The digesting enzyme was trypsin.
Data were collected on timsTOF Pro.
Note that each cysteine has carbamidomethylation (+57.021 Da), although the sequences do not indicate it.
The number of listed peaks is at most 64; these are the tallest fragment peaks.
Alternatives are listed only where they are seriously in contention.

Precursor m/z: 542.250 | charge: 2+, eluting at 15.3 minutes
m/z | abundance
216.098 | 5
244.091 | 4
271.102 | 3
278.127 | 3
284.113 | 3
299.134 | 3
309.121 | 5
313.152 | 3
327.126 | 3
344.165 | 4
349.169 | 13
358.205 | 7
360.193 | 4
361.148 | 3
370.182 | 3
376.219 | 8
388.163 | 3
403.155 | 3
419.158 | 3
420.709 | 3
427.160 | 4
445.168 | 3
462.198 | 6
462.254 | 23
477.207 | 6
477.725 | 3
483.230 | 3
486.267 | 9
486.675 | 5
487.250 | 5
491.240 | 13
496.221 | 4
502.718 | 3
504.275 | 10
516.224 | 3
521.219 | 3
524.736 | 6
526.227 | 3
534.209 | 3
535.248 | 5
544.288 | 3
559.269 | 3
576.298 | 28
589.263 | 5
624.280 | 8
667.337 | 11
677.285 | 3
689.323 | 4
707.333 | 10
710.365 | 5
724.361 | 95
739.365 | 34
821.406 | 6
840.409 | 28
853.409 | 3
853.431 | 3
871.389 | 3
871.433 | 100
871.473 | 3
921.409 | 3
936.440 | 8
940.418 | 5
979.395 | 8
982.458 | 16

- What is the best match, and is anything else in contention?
  ENTYNLDSK
Confidence: confident

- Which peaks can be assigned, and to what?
  m/z 216.098: a2
m/z 244.091: b2
m/z 327.126: b3-H2O
m/z 349.169: y3
m/z 370.182: y6^2
m/z 420.709: y7^2
m/z 462.254: y4
m/z 477.725: y8^2
m/z 559.269: y5-NH3
m/z 576.298: y5
m/z 739.365: y6
m/z 840.409: y7
m/z 936.440: y8-H2O

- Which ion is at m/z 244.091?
  m/z 244.091 is b2: the first 2 residues (EN), charge 1+.

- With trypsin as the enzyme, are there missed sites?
  None were missed.